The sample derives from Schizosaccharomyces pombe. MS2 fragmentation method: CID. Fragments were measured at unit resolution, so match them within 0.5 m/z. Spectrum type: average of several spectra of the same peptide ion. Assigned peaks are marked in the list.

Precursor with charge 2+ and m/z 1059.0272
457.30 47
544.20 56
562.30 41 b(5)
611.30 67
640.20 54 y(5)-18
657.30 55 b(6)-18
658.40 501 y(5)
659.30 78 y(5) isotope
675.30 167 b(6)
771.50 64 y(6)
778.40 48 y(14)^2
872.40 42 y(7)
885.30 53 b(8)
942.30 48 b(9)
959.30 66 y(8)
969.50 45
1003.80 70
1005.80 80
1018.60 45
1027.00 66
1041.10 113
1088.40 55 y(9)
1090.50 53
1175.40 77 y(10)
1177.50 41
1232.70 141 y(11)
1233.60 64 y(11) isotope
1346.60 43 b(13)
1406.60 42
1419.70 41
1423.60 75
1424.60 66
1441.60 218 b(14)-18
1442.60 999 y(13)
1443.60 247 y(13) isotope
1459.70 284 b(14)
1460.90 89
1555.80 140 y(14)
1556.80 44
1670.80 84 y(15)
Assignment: AM(+15.99)DIDLPLGSESTLPWVEK
Confidence: 99%
Other possibilities: -
Modified residues: oxidation on M2
Molecular formula: C94H149N21O32S
Theoretical neutral mass: 2116.0398 Da
Cleavages seen: 10 of 18
Protein's organism: Schizosaccharomyces pombe
Order not fixed by the main ion series: A1-I4, P7-L8, P15-K19